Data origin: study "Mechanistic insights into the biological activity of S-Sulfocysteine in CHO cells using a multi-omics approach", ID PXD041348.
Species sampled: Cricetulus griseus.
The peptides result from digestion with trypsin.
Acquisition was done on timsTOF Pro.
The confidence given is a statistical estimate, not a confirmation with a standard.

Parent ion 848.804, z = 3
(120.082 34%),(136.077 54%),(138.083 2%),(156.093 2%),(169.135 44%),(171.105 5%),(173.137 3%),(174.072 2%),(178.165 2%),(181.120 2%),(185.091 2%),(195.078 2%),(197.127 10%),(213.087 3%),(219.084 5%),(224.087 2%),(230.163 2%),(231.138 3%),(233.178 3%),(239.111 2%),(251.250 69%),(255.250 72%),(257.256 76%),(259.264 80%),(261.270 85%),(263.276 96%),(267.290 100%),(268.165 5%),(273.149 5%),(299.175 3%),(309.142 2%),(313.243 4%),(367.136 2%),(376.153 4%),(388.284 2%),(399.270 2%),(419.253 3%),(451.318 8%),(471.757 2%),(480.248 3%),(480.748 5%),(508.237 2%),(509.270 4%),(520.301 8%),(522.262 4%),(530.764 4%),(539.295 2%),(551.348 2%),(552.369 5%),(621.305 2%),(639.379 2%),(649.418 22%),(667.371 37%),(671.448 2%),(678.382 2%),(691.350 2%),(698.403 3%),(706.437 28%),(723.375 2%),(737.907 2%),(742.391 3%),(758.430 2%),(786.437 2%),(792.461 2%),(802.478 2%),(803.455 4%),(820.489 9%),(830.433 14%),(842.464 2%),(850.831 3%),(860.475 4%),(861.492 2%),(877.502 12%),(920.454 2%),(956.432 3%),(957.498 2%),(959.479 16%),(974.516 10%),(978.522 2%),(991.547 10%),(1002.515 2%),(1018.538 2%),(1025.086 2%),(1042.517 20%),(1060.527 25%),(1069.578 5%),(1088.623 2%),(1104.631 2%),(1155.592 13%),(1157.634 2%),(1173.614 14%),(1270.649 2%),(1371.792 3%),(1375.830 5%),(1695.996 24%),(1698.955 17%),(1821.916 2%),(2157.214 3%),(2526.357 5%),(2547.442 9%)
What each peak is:
451.32 y1 +K(tmtpro)
552.37 y2 +T
649.42 y3 +P
706.44 y4 +G
820.49 y5 +N
877.50 y6 +G
991.55 y7 +N
1104.63 y8 +I
1371.79 y11 +PVA
419.25 b1 +(tmtpro)-N
520.30 b2 +T
667.37 b3 +F
830.43 b4 +Y
959.48 b5 +E
1060.53 b6 +T
1173.61 b7 +L
1270.65 b8 +P
802.48 y5-H2O
803.46 y5-NH3
860.48 y6-NH3
974.52 y7-NH3
1042.52 b6-H2O
1155.59 b7-H2O
1821.92 b14-NH3
639.38 a3
268.17 PVA internal
120.08 immonium F
136.08 immonium Y
Top candidate: (tmtpro)-NTFYETLPVAINGNGPTK(tmtpro)
Match confidence: almost certain, 99%
Modifications: a TMTpro tag on the N-terminus and a TMTpro tag on K18
Formula: C103[13C]14H184N24[15N]4O34
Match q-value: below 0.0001
Stretches of unproven order: V9-A10